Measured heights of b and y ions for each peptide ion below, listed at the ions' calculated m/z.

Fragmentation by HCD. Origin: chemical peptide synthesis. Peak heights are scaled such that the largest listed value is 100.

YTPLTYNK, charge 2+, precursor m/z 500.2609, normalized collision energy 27
(147.113, 2%) y_1,(261.156, 4%) y_2,(265.118, 29%) b_2,(368.205, 100%) y_6^2,(418.729, 3%) y_7^2,(424.219, 5%) y_3,(475.255, 2%) b_4,(525.267, 19%) y_4,
(638.351, 9%) y_5,(735.404, 88%) y_6,(836.451, 3%) y_7

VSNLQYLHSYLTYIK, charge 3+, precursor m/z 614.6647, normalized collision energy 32
(147.113, 52%) y_1,(187.108, 56%) b_2,(260.197, 34%) y_2,(301.151, 21%) b_3,(414.235, 8%) b_4,(423.260, 20%) y_3,(512.777, 29%) y_8^2,(524.308, 21%) y_4,
(542.293, 2%) b_5,(569.319, 13%) y_9^2,(637.392, 12%) y_5,(650.850, 29%) y_10^2,(705.357, 2%) b_6,(714.880, 26%) y_11^2,(771.422, 38%) y_12^2,(800.455, 18%) y_6,
(828.443, 54%) y_13^2,(871.959, 100%) y_14^2,(887.487, 45%) y_7,(1024.546, 56%) y_8,(1042.532, 2%) b_9,(1137.630, 31%) y_9,(1300.694, 29%) y_10,(1428.752, 9%) y_11

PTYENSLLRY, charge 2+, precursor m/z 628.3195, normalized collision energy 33
(182.081, 2%) y_1,(199.108, 37%) b_2,(338.182, 10%) y_2,(362.171, 6%) b_3,(451.266, 9%) y_3,(491.214, 8%) b_4,(529.269, 2%) y_8^2,(537.783, 6%) b_9^2,
(564.350, 9%) y_4,(605.257, 1%) b_5,(651.382, 20%) y_5,(692.289, 1%) b_6,(765.425, 47%) y_6,(805.373, 1%) b_7,(894.468, 64%) y_7,(1057.531, 100%) y_8,
(1158.579, 66%) y_9

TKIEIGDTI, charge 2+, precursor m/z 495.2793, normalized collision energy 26
(132.102, 93%) y_1,(230.150, 56%) b_2,(233.150, 77%) y_2,(343.234, 24%) b_3,(348.177, 4%) y_3,(379.208, 9%) b_7^2,(405.198, 9%) y_4,(429.732, 33%) b_8^2,
(472.277, 51%) b_4,(518.282, 31%) y_5,(585.361, 75%) b_5,(642.382, 15%) b_6,(647.325, 5%) y_6,(757.409, 87%) b_7,(760.409, 16%) y_7,(858.457, 100%) b_8,
(888.504, 4%) y_8

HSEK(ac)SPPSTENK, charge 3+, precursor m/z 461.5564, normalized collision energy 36
(147.113, 15%) y_1,(225.098, 59%) b_2,(261.156, 39%) y_2,(262.627, 21%) b_4^2,(306.143, 12%) b_5^2,(338.169, 22%) y_6^2,(354.141, 15%) b_3,(354.669, 2%) b_6^2,
(386.695, 28%) y_7^2,(390.198, 7%) y_3,(491.246, 19%) y_4,(524.246, 35%) b_4,(578.278, 36%) y_5,(611.278, 51%) b_5,(675.331, 100%) y_6,(772.384, 34%) y_7

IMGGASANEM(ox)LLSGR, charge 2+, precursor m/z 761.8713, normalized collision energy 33
(175.119, 14%) y_1,(232.140, 33%) y_2,(245.132, 35%) b_2,(302.153, 14%) b_3,(319.172, 86%) y_3,(359.175, 6%) b_4,(430.212, 4%) b_5,(432.257, 43%) y_4,
(517.244, 2%) b_6,(545.341, 29%) y_5,(547.269, 3%) y_10^2,(588.281, 2%) b_7,(639.809, 7%) y_13^2,(692.376, 27%) y_6,(705.329, 10%) y_14^2,(821.419, 27%) y_7,
(831.367, 2%) b_9,(935.461, 45%) y_8,(1006.499, 38%) y_9,(1091.486, 2%) b_11,(1093.531, 66%) y_10,(1164.568, 12%) y_11,(1221.589, 15%) y_12,(1278.611, 100%) y_13,
(1409.651, 11%) y_14

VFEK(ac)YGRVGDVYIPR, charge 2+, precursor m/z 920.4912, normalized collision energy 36
(175.119, 22%) y_1,(247.144, 19%) b_2,(272.172, 46%) y_2,(376.187, 7%) b_3,(385.256, 8%) y_3,(546.292, 10%) b_4,(548.319, 9%) y_4,(597.301, 16%) b_10^2,
(646.835, 2%) b_11^2,(647.388, 97%) y_5,(647.849, 8%) y_11^2,(732.902, 27%) y_12^2,(819.436, 19%) y_7,(918.504, 16%) y_8,(922.478, 8%) b_7,(1193.595, 100%) b_10,
(1292.663, 16%) b_11,(1455.727, 23%) b_12,(1568.811, 12%) b_13

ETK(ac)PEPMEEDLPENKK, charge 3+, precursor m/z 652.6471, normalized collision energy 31
(147.113, 4%) y_1,(201.105, 5%) b_3^2,(231.098, 2%) b_2,(275.208, 1%) y_2,(308.177, 6%) y_5^2,(362.679, 1%) b_6^2,(364.719, 4%) y_6^2,(389.251, 6%) y_3,
(401.203, 8%) b_3,(518.293, 2%) y_4,(551.275, 2%) y_9^2,(615.346, 51%) y_5,(616.795, 4%) y_10^2,(627.298, 5%) b_5,(665.321, 100%) y_11^2,(728.430, 14%) y_6,
(729.843, 5%) y_12^2,(778.369, 58%) y_13^2,(843.457, 11%) y_7,(855.392, 2%) b_7,(863.422, 7%) y_14^2,(972.500, 12%) y_8,(1101.542, 14%) y_9,(1232.583, 5%) y_10,
(1329.635, 29%) y_11

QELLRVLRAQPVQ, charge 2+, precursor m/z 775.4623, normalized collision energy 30
(147.076, 100%) y_1,(246.145, 14%) y_2,(258.108, 39%) b_2,(343.198, 93%) y_3,(371.193, 22%) b_3,(484.277, 6%) b_4,(504.819, 14%) b_8^2,(540.338, 11%) b_9^2,
(590.370, 17%) y_10^2,(604.367, 50%) b_10^2,(640.378, 10%) b_5,(646.912, 95%) y_11^2,(652.893, 7%) b_11^2,(698.394, 15%) y_6,(702.428, 62%) b_12^2,(711.433, 100%) y_12^2,
(739.446, 15%) b_6,(811.478, 16%) y_7,(852.530, 12%) b_7,(910.547, 20%) y_8

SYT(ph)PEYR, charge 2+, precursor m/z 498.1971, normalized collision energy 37
(175.119, 23%) y_1,(251.103, 12%) b_2,(282.642, 26%) y_4^2,(338.182, 45%) y_2,(432.117, 5%) b_3,(467.225, 21%) y_3,(564.278, 100%) y_4